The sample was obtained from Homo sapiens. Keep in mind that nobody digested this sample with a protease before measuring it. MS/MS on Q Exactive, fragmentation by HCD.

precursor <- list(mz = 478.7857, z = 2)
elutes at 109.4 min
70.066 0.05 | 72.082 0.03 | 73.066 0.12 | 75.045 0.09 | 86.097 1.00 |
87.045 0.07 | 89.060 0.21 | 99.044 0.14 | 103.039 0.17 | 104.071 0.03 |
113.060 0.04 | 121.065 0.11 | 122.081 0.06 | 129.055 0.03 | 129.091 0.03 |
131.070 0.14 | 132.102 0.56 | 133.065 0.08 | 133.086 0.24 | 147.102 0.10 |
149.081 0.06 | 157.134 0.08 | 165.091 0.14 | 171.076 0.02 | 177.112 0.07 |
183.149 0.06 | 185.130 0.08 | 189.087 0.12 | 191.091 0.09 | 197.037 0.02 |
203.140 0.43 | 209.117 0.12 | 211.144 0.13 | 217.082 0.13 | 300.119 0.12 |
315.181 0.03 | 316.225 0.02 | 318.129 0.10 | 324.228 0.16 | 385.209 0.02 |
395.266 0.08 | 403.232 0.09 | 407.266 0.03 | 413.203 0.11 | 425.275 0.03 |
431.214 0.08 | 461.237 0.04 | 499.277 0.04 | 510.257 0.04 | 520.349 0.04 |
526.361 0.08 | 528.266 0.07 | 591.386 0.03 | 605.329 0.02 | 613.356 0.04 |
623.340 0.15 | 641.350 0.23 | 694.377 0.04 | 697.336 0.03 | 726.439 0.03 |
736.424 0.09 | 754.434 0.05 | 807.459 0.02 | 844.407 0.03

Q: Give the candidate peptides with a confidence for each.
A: {"SETLPLLAL": "99%"}

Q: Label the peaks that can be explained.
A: imm. P 70.066, imm. L/I 86.097, y_1+ 132.102, internal-LP-CO 183.149, y_2-H2O+ 185.130, a_2+ 189.087, y_2+ 203.140, internal-LP 211.144, b_2+ 217.082, b_3-H2O+ 300.119, y_3+ 316.225, b_3+ 318.129, internal-LPL 324.228, internal-PLLA 395.266, b_4-H2O+ 413.203, internal-TLPL 425.275, b_4+ 431.214, b_5-H2O+ 510.257, y_5+ 526.361, b_5+ 528.266, a_6+ 613.356, b_6-H2O+ 623.340, b_6+ 641.350, a_7+ 726.439, b_7-H2O+ 736.424, b_7+ 754.434, b_8-H2O+ 807.459

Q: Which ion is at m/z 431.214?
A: m/z 431.214 = b_4+; the first 4 residues (SETL), charge 1+.

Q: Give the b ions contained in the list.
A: b2, b3, b4, b5, b6 and b7.